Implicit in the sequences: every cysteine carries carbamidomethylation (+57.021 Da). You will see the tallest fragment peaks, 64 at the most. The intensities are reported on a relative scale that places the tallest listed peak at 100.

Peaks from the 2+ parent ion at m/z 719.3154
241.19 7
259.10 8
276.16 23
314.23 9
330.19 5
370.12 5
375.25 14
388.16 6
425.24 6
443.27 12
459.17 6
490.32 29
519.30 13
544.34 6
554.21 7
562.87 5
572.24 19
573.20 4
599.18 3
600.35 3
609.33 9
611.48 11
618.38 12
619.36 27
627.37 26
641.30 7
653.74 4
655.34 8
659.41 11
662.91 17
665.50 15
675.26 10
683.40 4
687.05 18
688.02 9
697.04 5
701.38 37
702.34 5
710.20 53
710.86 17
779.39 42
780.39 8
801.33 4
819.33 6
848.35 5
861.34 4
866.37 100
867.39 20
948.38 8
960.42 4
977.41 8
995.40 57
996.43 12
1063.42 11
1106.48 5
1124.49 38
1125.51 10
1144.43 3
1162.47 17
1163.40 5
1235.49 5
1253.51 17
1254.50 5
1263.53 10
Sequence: LAEEESCREDVT (prob. 90%); LAEEESCERDVT (prob. 10%)
These differ by one swap of neighbours.
Elemental formula: C56H92N16O26S | Mass error: +5.1 ppm | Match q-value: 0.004 | Measured neutral mass: 1436.616 Da | Stretches of unproven order: R8-T12
Peak assignments, taking the likeliest candidate:
241.19 7 unknown
259.10 8 unknown
276.16 23 unknown
314.23 9 b3
330.19 5 unknown
370.12 5 unknown
375.25 14 unknown
388.16 6 unknown
425.24 6 b4-H2O
443.27 12 b4
459.17 6 unknown
490.32 29 unknown
519.30 13 unknown
544.34 6 a5
554.21 7 unknown
562.87 5 y9++
572.24 19 b5
573.20 4 b5 M+1
599.18 3 unknown
600.35 3 unknown
609.33 9 unknown
611.48 11 unknown
618.38 12 y10-H2O++
619.36 27 y5
627.37 26 y10++
641.30 7 b6-H2O
653.74 4 y11-H2O++
655.34 8 unknown
659.41 11 b6
662.91 17 y11++
665.50 15 unknown
675.26 10 unknown
683.40 4 unknown
687.05 18 unknown
688.02 9 unknown
697.04 5 unknown
701.38 37 unknown
702.34 5 unknown
710.20 53 p-H2O++
710.86 17 unknown
779.39 42 y6
780.39 8 y6 M+1
801.33 4 b7-H2O
819.33 6 b7
848.35 5 y7-H2O
861.34 4 unknown
866.37 100 y7
867.39 20 y7 M+1
948.38 8 unknown
960.42 4 unknown
977.41 8 y8-H2O
995.40 57 y8
996.43 12 y8 M+1
1063.42 11 unknown
1106.48 5 y9-H2O
1124.49 38 y9
1125.51 10 y9 M+1
1144.43 3 unknown
1162.47 17 unknown
1163.40 5 unknown
1235.49 5 y10-H2O
1253.51 17 y10
1254.50 5 y10 M+1
1263.53 10 unknown

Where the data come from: Mass spectrometer Orbitrap Fusion ETD, fragmentation CID. MS2 resolution: low (0.5 m/z tolerance). Material: synthetic peptides.